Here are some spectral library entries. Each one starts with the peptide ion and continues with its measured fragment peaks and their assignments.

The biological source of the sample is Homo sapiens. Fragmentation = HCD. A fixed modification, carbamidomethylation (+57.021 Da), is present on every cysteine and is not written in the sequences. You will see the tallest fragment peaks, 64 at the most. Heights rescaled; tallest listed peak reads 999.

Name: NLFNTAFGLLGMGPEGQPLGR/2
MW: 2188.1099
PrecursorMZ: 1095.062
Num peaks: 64
120.081 190 immonium F
175.119 90 y1
183.113 57
200.139 532 a2
216.098 142 NT internal
226.156 36
228.134 362 b2
232.140 135 y2
254.151 51
261.161 35 LF internal
262.119 92 FN internal
269.125 35 NTA-H2O internal
287.136 46 NTA internal
316.166 49
345.156 106 FNT-H2O internal
357.193 42 b3-H2O
358.176 51 b3-NH3
363.167 96 FNT internal
375.203 339 b3
401.221 45
416.194 74
425.251 91 y4-NH3
434.205 64 FNTA internal
442.277 601 y4
472.221 44 b4-NH3
474.200 34
489.251 48 b4
529.282 36
555.259 43
567.223 38
570.338 51 y5
572.283 82 b5-H2O
573.273 52 b5-NH3
590.297 70 b5
598.301 55
616.313 38
626.294 88
627.357 309 y6
643.325 71 b6-H2O
644.312 63
657.269 41
661.337 49 b6
763.387 37
848.402 52 b8-NH3
853.455 203 y8
893.457 49
910.475 610 y9
961.495 61
1041.517 200 y10
1081.533 64
1098.536 999 y11
1211.506 34
1211.620 551 y12
1324.698 175 y13
1326.723 35
1381.727 690 y14
1511.805 43
1528.793 613 y15
1599.831 288 y16
1700.876 150 y17
1796.954 39
1814.916 188 y18
1856.813 38
1962.031 53
Estimated confidence: 99%

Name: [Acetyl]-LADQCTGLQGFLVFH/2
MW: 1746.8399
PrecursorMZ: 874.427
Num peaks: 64
128.107 786 a1
129.066 70
129.102 230
133.060 163
136.076 314
143.117 79 GL-CO internal
147.113 233
153.138 102
156.077 999 y1
157.133 85
159.091 269
171.113 97 GL internal
171.149 161
173.129 190
175.119 237
181.134 220
185.092 100
185.128 69
186.087 75 QG internal
187.071 69 AD internal
197.128 100
199.144 701 a2
199.180 90
201.123 167
209.128 849 b2-H2O
215.140 77
227.102 82
227.138 402 b2
244.093 217 DQ internal
276.101 185
285.133 83 y2-H2O
303.145 849 y2
318.181 98 GFL internal
342.129 76
342.166 396 b3
358.209 70
359.192 202
402.211 393 y3
417.248 84 GFLV internal
470.224 397 b4
487.248 83
515.298 316 y4
560.242 77
630.255 228 b5
694.838 91 y12-H2O^2
719.385 518 y6
770.316 87 b7-H2O
788.327 80 b7
830.421 338 y7-NH3
847.442 193 y7
856.452 97
857.432 300
953.482 77
960.530 163 y8
969.514 97
1017.550 566 y9
1108.537 77
1118.611 439
1119.592 200
1261.627 80
1278.634 436 y11
1389.668 70 y12-NH3
1521.713 191 y13
1522.719 211 y13 iso1
Estimated confidence: 99%